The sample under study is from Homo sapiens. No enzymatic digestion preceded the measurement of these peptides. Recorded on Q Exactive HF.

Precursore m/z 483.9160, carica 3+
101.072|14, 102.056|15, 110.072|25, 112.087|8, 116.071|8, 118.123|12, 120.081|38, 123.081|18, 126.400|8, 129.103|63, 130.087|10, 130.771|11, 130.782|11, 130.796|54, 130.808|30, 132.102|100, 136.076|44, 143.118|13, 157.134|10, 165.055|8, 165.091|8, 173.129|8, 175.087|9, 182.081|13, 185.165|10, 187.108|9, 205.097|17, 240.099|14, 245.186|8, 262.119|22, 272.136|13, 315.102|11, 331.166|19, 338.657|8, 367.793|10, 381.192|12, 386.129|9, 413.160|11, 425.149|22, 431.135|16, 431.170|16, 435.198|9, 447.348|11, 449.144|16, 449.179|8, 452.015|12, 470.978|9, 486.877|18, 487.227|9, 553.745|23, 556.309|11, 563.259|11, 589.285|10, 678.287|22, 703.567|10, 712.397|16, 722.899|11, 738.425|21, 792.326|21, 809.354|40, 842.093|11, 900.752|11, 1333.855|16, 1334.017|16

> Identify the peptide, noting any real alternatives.
  RDYQDNKADVIL | 99%

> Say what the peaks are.
- y(1), 132.102
- y(2), 245.186
- b(2), 272.136
- b(3), 435.198
- b(4), 563.259
- b(5), 678.287
- b(6), 792.326
- b(9)²⁺, 553.745
- b(8)-H2O²⁺, 487.227
- Imm-Q, 101.072
- Imm-R-NH3, 112.087
- Imm-Y, 136.076

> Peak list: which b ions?
b2, b3, b4, b5, b6 and b9.

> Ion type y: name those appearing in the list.
y1 and y2.

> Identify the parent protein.
Eukaryotic translation initiation factor 1A, Y-chromosomal (EIF1AY, O14602), residues 82 to 93; it is shared, with other genes numbering 1.